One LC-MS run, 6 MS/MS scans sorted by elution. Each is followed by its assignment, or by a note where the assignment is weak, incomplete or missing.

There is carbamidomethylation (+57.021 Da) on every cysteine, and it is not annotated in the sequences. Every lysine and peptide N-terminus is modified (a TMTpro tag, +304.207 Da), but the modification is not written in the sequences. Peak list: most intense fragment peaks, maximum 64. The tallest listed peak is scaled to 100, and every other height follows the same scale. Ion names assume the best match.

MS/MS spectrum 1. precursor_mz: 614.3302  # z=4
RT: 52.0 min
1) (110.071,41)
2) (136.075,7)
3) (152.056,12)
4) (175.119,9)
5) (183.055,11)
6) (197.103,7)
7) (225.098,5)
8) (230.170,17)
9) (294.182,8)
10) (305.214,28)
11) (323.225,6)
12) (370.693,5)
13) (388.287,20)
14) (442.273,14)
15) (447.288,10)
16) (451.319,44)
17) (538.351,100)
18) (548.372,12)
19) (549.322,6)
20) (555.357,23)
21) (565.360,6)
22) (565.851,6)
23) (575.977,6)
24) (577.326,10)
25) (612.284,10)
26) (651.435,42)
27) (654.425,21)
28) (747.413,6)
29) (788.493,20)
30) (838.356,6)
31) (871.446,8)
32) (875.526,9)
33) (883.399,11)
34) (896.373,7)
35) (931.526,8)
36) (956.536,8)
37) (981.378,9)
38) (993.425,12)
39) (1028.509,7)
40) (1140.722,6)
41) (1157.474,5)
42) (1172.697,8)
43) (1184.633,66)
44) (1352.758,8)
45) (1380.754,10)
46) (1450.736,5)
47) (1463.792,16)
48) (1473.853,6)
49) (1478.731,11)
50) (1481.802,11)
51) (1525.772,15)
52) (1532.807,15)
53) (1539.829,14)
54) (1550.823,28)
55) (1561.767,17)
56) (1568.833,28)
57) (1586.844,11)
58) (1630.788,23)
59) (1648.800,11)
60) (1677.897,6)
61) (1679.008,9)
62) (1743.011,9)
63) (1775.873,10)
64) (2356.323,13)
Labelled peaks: 538.351 is y2 | 1184.633 is b9-H3PO4 | 451.319 is y1 | 651.435 is y3 | 110.071 is Imm-H | 305.214 is intact tag | 1568.833 is b13-H3PO4 | 788.493 is y4 | 1561.767 is b12-H2O | 1478.731 is b11 | 1481.802 is b12-H3PO4 | 1648.800 is b13-H2O | 1380.754 is b11-H3PO4 | 577.326 is b3 | 875.526 is y5 | 931.526 is b6 | 1172.697 is y8 | 197.103 is int. SH-CO | 1450.736 is a11 | 225.098 is int. SH
Likeliest peptide: SANPTRPSS[Phospho]PVTSHISK
Match probability: 75%
Alternative assignments: SANPTRPS[Phospho]SPVTSHISK (20%)
The site of the modification is ambiguous.
Protein match: Ubiquitin carboxyl-terminal hydrolase BAP1 (Bap1, Q99PU7)

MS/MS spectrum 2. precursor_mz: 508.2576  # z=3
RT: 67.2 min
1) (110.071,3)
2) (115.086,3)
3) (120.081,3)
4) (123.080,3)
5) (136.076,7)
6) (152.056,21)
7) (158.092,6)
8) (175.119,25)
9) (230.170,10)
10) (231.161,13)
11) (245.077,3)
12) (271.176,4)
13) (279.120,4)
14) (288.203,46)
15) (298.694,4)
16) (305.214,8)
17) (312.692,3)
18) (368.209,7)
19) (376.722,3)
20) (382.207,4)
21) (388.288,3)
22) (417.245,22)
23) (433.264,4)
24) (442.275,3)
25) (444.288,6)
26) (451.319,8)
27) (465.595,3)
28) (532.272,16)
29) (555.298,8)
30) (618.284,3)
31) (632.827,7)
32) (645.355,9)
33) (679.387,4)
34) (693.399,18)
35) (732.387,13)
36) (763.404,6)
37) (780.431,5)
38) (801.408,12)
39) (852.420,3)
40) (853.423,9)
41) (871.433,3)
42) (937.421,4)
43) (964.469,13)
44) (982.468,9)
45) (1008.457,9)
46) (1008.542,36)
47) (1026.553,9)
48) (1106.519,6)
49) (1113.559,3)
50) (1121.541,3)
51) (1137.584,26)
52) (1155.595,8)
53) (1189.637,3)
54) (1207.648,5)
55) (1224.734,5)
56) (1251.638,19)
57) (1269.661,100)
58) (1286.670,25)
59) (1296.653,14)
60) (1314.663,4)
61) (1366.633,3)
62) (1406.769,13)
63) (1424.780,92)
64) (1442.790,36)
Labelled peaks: 288.203 is y2 | 1008.542 is b6-H3PO4 | 1137.584 is b7-H3PO4 | 175.119 is y1 | 417.245 is y3 | 693.399 is b3-H3PO4 | 532.272 is y4 | 732.387 is y6 | 964.469 is y8-H3PO4 | 231.161 is b1²⁺ | 801.408 is y7-H3PO4 | 645.355 is y5 | 305.214 is intact tag | 136.076 is Imm-Y | 158.092 is y1-NH3 | 1106.519 is b6 | 780.431 is b4-H3PO4 | 271.176 is y2-NH3 | 618.284 is b7²⁺ | 312.692 is b2²⁺
Likeliest peptide: RYS[Phospho]SLDELR
Match probability: 95%
Mass error: -0.2 ppm
Bonds covered: 8 of 8
Protein match: Gag protein (gag, Q7TQ39)

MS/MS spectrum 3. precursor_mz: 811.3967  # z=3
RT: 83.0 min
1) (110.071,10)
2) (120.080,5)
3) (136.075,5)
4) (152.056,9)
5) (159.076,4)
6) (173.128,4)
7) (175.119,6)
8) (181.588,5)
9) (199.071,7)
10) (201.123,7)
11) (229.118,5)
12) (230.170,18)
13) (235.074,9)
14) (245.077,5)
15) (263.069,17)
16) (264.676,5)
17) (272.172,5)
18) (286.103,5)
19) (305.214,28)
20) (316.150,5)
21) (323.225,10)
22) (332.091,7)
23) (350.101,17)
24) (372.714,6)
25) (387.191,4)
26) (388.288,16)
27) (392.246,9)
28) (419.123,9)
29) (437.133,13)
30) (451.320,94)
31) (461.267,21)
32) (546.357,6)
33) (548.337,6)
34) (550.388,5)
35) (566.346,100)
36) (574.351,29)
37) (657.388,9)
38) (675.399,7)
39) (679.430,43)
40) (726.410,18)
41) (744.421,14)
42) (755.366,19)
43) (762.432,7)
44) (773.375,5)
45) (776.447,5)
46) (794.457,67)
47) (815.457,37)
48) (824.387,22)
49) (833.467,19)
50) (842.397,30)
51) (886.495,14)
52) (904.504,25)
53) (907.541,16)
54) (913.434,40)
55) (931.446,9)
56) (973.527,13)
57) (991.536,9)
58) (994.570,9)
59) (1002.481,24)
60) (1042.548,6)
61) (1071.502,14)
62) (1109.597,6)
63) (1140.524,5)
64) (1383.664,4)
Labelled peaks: 566.346 is y2 | 451.320 is y1 | 794.457 is y4 | 679.430 is y3 | 913.434 is b6-H2O | 842.397 is b5-H2O | 574.351 is b3-H3PO4 | 305.214 is intact tag | 904.504 is b7-H3PO4 | 1002.481 is b7 | 461.267 is b2-H3PO4 | 755.366 is b4-H2O | 833.467 is b6-H3PO4 | 350.101 is int. SM[Oxidation]D | 263.069 is int. M[Oxidation]D | 907.541 is y5 | 1071.502 is b8-H2O | 437.133 is int. SSM[Oxidation]D | 235.074 is int. SM[Oxidation] | 994.570 is y6 | 931.446 is b6 | 392.246 is b1 | 991.536 is b8-H3PO4 | 762.432 is b5-H3PO4 | 332.091 is int. SM[Oxidation]D-H2O | 201.123 is int. SL | 675.399 is b4-H3PO4 | 548.337 is y2-H2O | 1109.597 is y7 | 316.150 is int. DSL | 776.447 is y4-H2O | 229.118 is int. LD | 773.375 is b4 | 159.076 is int. SA | 173.128 is int. SL-CO
Likeliest peptide: SS[Phospho]ITSAASSM[Oxidation]DSLDIDK
Match probability: 98%
Mass error: -0.2 ppm
Bonds covered: 11 of 16
Protein match: Ras association (RalGDS/AF-6) and pleckstrin homology domains 1 (Raph1, F2Z3U3)

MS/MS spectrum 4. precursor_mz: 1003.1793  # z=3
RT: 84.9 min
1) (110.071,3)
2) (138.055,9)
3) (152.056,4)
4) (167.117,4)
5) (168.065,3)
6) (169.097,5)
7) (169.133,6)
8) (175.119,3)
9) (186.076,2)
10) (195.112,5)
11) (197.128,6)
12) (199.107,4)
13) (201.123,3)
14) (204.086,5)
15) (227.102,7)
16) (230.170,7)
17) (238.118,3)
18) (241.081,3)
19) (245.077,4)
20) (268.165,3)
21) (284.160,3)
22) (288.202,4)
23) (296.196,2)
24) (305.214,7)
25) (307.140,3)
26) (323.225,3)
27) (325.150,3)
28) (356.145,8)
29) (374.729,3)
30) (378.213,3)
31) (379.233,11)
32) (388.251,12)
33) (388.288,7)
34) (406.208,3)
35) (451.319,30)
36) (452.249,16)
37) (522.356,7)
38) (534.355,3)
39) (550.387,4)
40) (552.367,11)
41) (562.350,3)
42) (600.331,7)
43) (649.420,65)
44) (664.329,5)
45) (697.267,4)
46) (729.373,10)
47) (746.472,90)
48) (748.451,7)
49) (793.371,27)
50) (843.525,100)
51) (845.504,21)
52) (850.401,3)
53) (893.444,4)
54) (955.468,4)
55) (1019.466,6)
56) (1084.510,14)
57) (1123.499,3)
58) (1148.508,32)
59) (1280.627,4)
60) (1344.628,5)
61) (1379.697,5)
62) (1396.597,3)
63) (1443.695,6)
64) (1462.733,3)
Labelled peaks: 843.525 is y5 | 746.472 is y4 | 649.420 is y3 | 1148.508 is b7 | 451.319 is y1 | 793.371 is b4 | 452.249 is b1 | 1084.510 is b7-CH4SO | 552.367 is y2 | 729.373 is b4-CH4SO | 356.145 is int. EPE | 600.331 is b3-CH4SO | 227.102 is int. EP | 305.214 is intact tag | 169.133 is int. PV-CO | 1019.466 is b6 | 197.128 is int. PV | 1443.695 is b10 | 664.329 is b3 | 195.112 is int. PP | 1344.628 is b9 | 1379.697 is b10-CH4SO | 169.097 is int. PA | 1280.627 is b9-CH4SO | 167.117 is int. PP-CO | 245.077 is int. DE | 697.267 is int. PDEPEE | 199.107 is int. PT | 955.468 is b6-CH4SO | 201.123 is int. VT | 268.165 is int. PAV | 534.355 is y2-H2O | 296.196 is int. PVV
Likeliest peptide: M[Oxidation]PDEPEEPVVTVSS[Phospho]PAVPPPTK
Match probability: 70%
Alternative assignments: M[Oxidation]PDEPEEPVVTVS[Phospho]SPAVPPPTK (20%); M[Oxidation]PDEPEEPVVT[Phospho]VSSPAVPPPTK (5%)
The site of the modification is ambiguous.
Protein match: Bromodomain-containing protein 4 (Brd4, Q9ESU6)

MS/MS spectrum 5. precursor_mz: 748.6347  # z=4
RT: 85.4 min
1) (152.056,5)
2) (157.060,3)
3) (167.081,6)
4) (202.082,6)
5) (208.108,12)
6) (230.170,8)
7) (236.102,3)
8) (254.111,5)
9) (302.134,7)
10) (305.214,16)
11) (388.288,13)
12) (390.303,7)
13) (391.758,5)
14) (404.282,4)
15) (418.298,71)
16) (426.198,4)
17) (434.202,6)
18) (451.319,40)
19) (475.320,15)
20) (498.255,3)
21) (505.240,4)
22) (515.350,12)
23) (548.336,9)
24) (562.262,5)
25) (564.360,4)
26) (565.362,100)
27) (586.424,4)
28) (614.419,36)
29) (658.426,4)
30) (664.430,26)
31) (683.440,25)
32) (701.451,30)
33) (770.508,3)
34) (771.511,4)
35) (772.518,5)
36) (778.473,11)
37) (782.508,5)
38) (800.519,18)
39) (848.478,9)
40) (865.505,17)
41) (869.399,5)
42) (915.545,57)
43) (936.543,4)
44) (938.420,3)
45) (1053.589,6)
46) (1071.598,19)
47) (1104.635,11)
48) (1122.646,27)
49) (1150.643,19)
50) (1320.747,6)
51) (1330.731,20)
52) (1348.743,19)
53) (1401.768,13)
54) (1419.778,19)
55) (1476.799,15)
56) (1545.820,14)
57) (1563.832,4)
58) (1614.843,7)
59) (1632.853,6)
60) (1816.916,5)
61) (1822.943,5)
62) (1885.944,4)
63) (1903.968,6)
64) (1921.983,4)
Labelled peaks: 565.362 is y2 | 418.298 is b1 | 915.545 is b6 | 451.319 is y1 | 614.419 is b3 | 701.451 is b4 | 664.430 is y3 | 683.440 is b4-H2O | 1071.598 is b8-H3PO4 | 800.519 is b5 | 865.505 is y5 | 305.214 is intact tag | 515.350 is b2 | 778.473 is y4 | 848.478 is y5-NH3 | 548.336 is y2-NH3 | 390.303 is a1 | 302.134 is int. SVD | 202.082 is int. SN | 1822.943 is y16 | 782.508 is b5-H2O | 586.424 is a3 | 936.543 is y6 | 498.255 is int. PVSVD
Likeliest peptide: LPVSVDSS[Phospho]PPTAGSSSTTASNVNK
Match probability: 75%
Alternative assignments: LPVSVDS[Phospho]SPPTAGSSSTTASNVNK (15%)
The site of the modification is ambiguous.

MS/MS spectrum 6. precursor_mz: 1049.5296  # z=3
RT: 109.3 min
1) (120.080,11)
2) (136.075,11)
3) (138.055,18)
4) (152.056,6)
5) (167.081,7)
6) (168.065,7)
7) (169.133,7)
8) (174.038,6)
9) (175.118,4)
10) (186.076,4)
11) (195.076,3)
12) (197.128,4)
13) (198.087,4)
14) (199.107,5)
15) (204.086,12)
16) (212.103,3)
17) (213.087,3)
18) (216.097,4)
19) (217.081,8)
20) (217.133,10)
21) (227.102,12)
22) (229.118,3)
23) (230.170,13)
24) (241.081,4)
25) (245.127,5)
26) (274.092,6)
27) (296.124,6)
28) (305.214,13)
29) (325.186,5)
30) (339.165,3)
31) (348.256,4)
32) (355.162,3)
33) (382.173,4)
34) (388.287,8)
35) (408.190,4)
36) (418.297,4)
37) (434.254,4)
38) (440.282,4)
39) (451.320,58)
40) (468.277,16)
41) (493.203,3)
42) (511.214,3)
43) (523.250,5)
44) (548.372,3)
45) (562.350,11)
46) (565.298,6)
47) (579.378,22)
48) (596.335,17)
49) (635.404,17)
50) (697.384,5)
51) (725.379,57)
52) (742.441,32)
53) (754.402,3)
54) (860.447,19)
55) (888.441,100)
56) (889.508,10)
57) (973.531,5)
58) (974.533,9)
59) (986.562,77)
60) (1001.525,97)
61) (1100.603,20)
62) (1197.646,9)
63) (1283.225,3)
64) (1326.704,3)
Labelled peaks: 888.441 is b4 | 1001.525 is b5 | 986.562 is y5 | 451.320 is y1 | 725.379 is b3 | 742.441 is y3 | 579.378 is y2 | 1100.603 is y6 | 860.447 is a4 | 596.335 is b2 | 468.277 is b1 | 305.214 is intact tag | 227.102 is int. PE | 120.080 is Imm-F | 562.350 is y2-NH3 | 136.075 is Imm-Y | 889.508 is y4 | 217.133 is int. PF-CO | 1197.646 is b7 | 169.133 is int. PV-CO | 199.107 is int. PE-CO | 325.186 is int. PVQ | 973.531 is a5 | 697.384 is a3 | 245.127 is int. PF | 440.282 is a1 | 216.097 is int. QS | 197.128 is int. PV | 198.087 is int. QS-H2O | 408.190 is int. PFY | 212.103 is int. NP
Likeliest peptide: YQEYIPVQSGAS[Phospho]PELNPFYQK
Match probability: 80%
Alternative assignments: YQEYIPVQS[Phospho]GASPELNPFYQK (15%)
The site of the modification is ambiguous.
Protein match: ATP-dependent RNA helicase DHX29 (Dhx29, Q6PGC1)

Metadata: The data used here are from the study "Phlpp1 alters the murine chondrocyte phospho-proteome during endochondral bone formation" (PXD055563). The sample material stems from Mus musculus. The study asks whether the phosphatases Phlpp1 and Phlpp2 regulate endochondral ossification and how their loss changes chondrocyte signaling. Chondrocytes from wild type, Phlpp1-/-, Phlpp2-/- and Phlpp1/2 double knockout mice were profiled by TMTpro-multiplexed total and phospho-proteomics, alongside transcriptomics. Recorded for this sample: material: chondrocytes; extract: phosphopeptide enriched (Fe-NTA); fraction: 02. Digestion protease: trypsin. Instrument: Orbitrap Fusion Lumos.